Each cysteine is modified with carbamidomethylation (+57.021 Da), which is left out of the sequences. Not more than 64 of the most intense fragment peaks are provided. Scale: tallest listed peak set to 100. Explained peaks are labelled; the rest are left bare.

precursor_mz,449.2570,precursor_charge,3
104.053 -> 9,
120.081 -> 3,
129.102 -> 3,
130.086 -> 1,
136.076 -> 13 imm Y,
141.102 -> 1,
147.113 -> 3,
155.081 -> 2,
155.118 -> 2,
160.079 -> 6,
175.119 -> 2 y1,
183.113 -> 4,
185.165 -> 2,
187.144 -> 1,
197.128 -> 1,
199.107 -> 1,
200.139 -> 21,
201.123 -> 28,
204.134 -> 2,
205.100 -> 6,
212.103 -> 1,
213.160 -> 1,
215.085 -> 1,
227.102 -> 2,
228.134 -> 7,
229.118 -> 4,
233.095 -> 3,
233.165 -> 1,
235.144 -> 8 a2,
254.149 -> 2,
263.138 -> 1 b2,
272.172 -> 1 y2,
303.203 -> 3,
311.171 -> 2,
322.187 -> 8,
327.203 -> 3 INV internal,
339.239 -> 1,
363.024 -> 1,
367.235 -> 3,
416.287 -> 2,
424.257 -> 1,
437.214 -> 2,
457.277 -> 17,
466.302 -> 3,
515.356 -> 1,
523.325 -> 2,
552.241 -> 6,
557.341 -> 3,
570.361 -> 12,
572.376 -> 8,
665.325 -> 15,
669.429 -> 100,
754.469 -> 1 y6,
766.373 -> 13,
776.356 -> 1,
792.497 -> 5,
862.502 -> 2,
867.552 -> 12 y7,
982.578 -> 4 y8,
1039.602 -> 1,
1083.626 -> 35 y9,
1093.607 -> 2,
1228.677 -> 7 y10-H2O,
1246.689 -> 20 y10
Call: VYTDINVLRPR
Certainty: very strong, 99%
Monoisotopic mass: 1344.7514 Da

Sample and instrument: Species of origin: Nicotiana benthamiana. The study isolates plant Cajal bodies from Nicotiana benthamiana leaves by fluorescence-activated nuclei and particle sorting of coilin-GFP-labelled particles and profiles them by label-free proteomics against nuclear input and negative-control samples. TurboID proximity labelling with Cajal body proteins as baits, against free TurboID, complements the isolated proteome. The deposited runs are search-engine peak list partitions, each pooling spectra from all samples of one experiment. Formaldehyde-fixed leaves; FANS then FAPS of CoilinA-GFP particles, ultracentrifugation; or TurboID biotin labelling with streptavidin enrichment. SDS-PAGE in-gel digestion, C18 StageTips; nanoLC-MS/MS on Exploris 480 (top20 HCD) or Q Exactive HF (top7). Sample conditions: material: leaf nuclear fractions and isolated Cajal bodies; extract: fluorescence-activated sorted nuclei and particles, crosslink reversed; method: label-free, Orbitrap Exploris 480, top20 HCD; pooled peak list. Digestion protease: trypsin. Fragments with a clear isotope pattern were recalculated as singly charged ions.